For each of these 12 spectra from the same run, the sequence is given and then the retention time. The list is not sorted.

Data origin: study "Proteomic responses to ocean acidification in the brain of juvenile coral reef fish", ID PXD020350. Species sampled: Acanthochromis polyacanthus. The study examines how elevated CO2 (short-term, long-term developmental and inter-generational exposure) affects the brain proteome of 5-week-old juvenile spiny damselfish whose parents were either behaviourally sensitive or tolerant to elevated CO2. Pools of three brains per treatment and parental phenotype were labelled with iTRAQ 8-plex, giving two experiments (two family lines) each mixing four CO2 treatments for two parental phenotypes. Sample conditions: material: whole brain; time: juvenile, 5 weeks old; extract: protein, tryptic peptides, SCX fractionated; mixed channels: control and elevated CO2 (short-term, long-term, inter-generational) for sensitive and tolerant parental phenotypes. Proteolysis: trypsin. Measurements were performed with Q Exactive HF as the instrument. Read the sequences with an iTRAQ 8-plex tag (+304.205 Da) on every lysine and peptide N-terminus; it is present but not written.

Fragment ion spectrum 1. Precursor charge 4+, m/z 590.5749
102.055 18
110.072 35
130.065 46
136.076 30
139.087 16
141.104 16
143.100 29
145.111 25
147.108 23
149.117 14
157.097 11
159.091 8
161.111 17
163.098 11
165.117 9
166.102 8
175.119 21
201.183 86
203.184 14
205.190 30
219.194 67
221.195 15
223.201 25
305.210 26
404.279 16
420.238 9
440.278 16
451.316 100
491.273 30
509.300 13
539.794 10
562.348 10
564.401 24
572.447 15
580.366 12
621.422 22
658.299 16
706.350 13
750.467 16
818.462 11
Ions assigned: 451.316 y1 +K, 564.401 y2 +I, 621.422 y3 +G, 750.467 y4 +E, 818.462 b4, 491.273 b5²⁺ +Y, 539.794 b6²⁺ +P, 706.350 b8²⁺ +WM[Oxidation], 102.055 immonium E, 136.076 immonium Y, 159.091 immonium W, 305.210 intact tag
Peptide: IREDYPWM[Oxidation]VVEGIK
Match probability: 0.90
Retention time: 30.4 min

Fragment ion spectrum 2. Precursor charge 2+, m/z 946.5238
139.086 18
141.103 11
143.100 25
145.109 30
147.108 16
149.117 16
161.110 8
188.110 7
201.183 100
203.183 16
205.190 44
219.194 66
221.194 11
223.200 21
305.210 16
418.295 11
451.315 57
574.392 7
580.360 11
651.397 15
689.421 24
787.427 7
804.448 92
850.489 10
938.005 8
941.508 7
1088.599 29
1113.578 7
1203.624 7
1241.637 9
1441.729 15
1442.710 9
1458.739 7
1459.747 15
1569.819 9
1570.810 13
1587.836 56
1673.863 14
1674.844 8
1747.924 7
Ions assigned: 451.315 y1 +K, 580.360 y2 +E, 651.397 y3 +A, 850.489 y5 +AQ, 1088.599 y7 +HT, 1203.624 y8 +D, 418.295 b1 +L, 574.392 b2 +R, 689.421 b3 +D, 804.448 b4 +D, 941.508 b5 +H, 1113.578 b7 +TA, 1241.637 b8 +Q, 1441.729 b10 +AE, 787.427 b4-NH3, 938.005 precursor-NH3²⁺, 305.210 intact tag
Peptide: LRDDHTAQAEK
Match probability: 0.99
Retention time: 8.5 min

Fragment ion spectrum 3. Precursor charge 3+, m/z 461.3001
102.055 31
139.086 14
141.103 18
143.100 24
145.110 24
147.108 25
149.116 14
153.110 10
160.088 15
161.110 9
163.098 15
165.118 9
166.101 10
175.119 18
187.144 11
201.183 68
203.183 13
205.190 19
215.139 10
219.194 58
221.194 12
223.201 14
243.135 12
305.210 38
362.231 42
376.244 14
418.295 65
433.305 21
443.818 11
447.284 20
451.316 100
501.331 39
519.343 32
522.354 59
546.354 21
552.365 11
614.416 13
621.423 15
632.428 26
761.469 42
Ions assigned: 451.316 y1 +K, 522.354 y2 +A, 621.423 y3 +V, 418.295 b1 +I, 519.343 b2 +T, 632.428 b3 +L, 761.469 b4 +E, 433.305 y1-H2O, 501.331 b2-H2O, 614.416 b3-H2O, 102.055 immonium E, 305.210 intact tag
Peptide: ITLEVAK
Match probability: 0.99
Retention time: 23.0 min

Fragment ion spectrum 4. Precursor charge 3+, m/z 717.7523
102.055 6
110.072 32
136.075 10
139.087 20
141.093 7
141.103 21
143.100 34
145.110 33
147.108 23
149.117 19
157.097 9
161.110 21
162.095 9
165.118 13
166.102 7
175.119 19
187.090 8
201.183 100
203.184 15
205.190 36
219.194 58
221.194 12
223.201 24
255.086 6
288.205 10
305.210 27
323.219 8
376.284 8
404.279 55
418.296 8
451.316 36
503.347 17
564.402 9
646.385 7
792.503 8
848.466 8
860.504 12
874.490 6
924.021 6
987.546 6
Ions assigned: 451.316 y1 +K, 564.402 y2 +L, 792.503 y4 +EV, 646.385 y8²⁺, 874.490 y12²⁺, 404.279 b1 +V, 503.347 b2 +V, 860.504 b5 +IED, 376.284 a1, 102.055 immonium E, 305.210 intact tag
Peptide: VVIEDDRIDEVLK
Match probability: 0.99
Retention time: 27.4 min

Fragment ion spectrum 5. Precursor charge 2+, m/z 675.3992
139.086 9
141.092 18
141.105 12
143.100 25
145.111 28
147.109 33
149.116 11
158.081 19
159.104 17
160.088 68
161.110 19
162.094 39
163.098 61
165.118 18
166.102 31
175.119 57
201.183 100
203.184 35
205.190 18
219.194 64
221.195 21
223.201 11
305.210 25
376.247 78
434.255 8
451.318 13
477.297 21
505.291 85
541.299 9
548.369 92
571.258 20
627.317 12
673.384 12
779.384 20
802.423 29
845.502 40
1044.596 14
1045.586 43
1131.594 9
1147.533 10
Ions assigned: 451.318 y1 +K, 548.369 y2 +P, 845.502 y5 +PAE, 376.247 b1 +A, 505.291 b2 +E, 673.384 b4 +PA, 802.423 b5 +E, 477.297 a2, 305.210 intact tag
Peptide: AEPAEPK
Match probability: 0.99
Retention time: 10.2 min

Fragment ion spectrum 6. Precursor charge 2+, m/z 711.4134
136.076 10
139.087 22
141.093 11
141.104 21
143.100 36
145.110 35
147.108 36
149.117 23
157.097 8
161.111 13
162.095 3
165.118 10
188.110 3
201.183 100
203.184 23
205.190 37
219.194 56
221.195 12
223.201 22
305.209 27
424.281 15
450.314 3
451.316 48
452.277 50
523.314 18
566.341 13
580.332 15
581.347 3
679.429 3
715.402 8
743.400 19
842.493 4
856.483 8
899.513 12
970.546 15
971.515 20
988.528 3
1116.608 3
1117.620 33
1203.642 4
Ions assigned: 451.316 y1 +K, 566.341 y2 +D, 679.429 y3 +I, 842.493 y4 +Y, 899.513 y5 +G, 970.546 y6 +A, 452.277 b1 +F, 523.314 b2 +A, 580.332 b3 +G, 743.400 b4 +Y, 856.483 b5 +I, 971.515 b6 +D, 424.281 a1, 715.402 a4, 136.076 immonium Y, 305.209 intact tag
Peptide: FAGYIDK
Match probability: 0.99
Retention time: 24.6 min

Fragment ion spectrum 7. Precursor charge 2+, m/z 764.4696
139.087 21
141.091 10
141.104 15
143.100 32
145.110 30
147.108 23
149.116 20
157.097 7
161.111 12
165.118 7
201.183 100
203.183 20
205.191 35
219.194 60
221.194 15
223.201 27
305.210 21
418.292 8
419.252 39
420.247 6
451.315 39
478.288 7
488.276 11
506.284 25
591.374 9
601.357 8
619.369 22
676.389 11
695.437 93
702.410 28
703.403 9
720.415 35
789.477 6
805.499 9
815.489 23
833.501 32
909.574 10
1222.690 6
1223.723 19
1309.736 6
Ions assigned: 451.315 y1 +K, 695.437 y3 +PF, 909.574 y5 +TI, 419.252 b1 +N, 506.284 b2 +S, 619.369 b3 +I, 720.415 b4 +T, 833.501 b5 +I, 488.276 b2-H2O, 601.357 b3-H2O, 702.410 b4-H2O, 815.489 b5-H2O, 478.288 a2, 591.374 a3, 805.499 a5, 305.210 intact tag
Peptide: NSITIPFK
Match probability: 0.99
Retention time: 26.0 min

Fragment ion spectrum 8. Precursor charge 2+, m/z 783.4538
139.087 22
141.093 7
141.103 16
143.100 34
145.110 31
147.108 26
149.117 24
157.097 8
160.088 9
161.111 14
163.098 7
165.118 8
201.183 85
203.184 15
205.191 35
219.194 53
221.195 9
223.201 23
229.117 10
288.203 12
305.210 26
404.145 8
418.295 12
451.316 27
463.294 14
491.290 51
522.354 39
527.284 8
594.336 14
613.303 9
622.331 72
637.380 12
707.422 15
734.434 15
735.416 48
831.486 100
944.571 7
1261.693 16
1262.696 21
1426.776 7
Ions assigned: 451.316 y1 +K, 522.354 y2 +A, 637.380 y3 +D, 734.434 y4 +P, 831.486 y5 +P, 944.571 y6 +I, 491.290 b1 +W, 622.331 b2 +M, 735.416 b3 +I, 463.294 a1, 594.336 a2, 707.422 a3, 305.210 intact tag
Peptide: WMIPPDAK
Match probability: 0.99
Retention time: 26.6 min

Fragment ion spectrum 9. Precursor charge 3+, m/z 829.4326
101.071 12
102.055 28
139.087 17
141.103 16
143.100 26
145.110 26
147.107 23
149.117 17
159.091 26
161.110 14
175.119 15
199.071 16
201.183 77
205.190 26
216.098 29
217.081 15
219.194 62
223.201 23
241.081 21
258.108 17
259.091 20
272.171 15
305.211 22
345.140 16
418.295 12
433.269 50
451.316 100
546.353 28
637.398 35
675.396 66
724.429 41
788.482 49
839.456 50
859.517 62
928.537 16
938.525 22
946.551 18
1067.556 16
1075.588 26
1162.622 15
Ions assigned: 451.316 y1 +K, 637.398 y2 +W, 724.429 y3 +S, 839.456 y4 +D, 938.525 y5 +V, 1067.556 y6 +E, 433.269 b1 +Q, 546.353 b2 +L, 675.396 b3 +E, 788.482 b4 +L, 859.517 b5 +A, 946.551 b6 +S, 1075.588 b7 +E, 1162.622 b8 +S, 928.537 b6-H2O, 199.071 internal-SE-H2O, 216.098 internal-SQ, 217.081 internal-SE, 241.081 internal-EE-H2O, 258.108 internal-QE, 259.091 internal-EE, 345.140 internal-ESQ, 101.071 immonium Q, 102.055 immonium E, 159.091 immonium W, 305.211 intact tag
Peptide: QLELASESQEEVDSWK
Match probability: 0.99
Retention time: 29.2 min

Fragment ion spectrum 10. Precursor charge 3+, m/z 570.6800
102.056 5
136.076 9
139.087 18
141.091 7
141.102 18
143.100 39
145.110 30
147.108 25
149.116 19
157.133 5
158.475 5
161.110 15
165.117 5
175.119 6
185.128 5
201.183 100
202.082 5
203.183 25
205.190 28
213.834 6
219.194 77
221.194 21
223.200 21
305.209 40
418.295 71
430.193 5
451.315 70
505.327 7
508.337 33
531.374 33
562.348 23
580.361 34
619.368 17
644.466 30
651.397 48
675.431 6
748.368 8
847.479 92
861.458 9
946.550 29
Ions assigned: 451.315 y1 +K, 580.361 y2 +E, 651.397 y3 +A, 418.295 b1 +I, 505.327 b2 +S, 562.348 b3 +G, 619.368 b4 +G, 847.479 b6 +LD, 946.550 b7 +V, 202.082 internal-SGG, 102.056 immonium E, 305.209 intact tag
Peptide: ISGGLDVLAEK
Match probability: 0.99
Retention time: 29.3 min

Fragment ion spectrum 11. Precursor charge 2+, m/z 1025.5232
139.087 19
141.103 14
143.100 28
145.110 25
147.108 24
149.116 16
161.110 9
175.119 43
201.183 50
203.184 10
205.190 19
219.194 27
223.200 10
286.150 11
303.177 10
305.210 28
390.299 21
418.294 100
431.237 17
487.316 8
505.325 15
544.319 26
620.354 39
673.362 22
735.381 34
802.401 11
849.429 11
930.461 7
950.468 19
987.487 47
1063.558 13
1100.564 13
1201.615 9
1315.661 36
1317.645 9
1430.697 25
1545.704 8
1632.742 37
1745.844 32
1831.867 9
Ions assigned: 175.119 y1 +R, 303.177 y2 +Q, 431.237 y3 +Q, 544.319 y4 +I, 673.362 y5 +E, 802.401 y6 +E, 930.461 y7 +Q, 987.487 y8 +G, 1100.564 y9 +I, 1201.615 y10 +T, 1315.661 y11 +N, 1430.697 y12 +D, 1545.704 y13 +D, 1632.742 y14 +S, 418.294 b1 +L, 505.325 b2 +S, 620.354 b3 +D, 735.381 b4 +D, 849.429 b5 +N, 950.468 b6 +T, 1063.558 b7 +I, 286.150 y2-NH3, 487.316 b2-H2O, 390.299 a1, 305.210 intact tag
Peptide: LSDDNTIGQEEIQQR
Match probability: 0.99
Retention time: 21.2 min

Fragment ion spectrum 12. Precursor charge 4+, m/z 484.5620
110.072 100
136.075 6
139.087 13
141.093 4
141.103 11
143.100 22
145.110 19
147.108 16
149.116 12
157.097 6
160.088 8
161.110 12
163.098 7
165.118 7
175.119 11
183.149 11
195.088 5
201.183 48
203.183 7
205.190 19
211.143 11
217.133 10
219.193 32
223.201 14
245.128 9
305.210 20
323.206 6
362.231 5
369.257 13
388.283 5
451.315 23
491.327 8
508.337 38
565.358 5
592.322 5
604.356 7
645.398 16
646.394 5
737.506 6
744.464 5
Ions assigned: 451.315 y1 +K, 508.337 y2 +G, 645.398 y3 +H, 323.206 y3²⁺, 744.464 y4 +V, 737.506 b1 +K, 369.257 b1²⁺, 491.327 b3²⁺ +PF, 110.072 immonium H, 305.210 intact tag
Peptide: KPFPIVHGK
Match probability: 0.99
Retention time: 15.6 min